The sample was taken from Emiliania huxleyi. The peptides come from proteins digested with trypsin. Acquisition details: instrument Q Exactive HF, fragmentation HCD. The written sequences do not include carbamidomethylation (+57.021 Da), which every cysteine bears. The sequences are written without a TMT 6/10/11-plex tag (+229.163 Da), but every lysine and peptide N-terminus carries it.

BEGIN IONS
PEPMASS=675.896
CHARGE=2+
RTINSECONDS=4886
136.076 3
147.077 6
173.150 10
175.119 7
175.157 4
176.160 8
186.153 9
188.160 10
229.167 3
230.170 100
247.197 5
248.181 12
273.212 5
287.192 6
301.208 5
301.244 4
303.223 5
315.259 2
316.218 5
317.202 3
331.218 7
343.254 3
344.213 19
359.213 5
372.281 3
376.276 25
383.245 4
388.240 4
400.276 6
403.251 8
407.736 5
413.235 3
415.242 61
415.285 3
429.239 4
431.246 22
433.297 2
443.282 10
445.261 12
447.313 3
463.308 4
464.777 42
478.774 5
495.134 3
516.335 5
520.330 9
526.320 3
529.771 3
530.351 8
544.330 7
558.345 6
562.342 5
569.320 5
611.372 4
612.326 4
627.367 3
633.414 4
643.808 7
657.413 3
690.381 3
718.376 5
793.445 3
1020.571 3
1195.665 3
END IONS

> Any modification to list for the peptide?
No modification to report.

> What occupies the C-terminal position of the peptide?
The residue is lysine (K).

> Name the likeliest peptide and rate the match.
TGGICIGSK
Match probability: 0.99
Other candidates: nothing close

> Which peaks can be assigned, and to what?
376.276: y1, 463.308: y2, 520.330: y3, 633.414: y4, 793.445: y5, 1020.571: y8, 331.218: b1, 388.240: b2, 445.261: b3, 558.345: b4, 718.376: b5, 303.223: a1, 530.351: a4, 690.381: a5, 230.170: whole tag

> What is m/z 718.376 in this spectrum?
The m/z 718.376 peak is b5, meaning the first 5 residues (TGGIC), charge 1+.

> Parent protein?
Aconitate hydratase B (EHUX00137_LOCUS14710, A0A7S3W9P0), residues 354 to 362 (other genes whose proteins hold it: 1).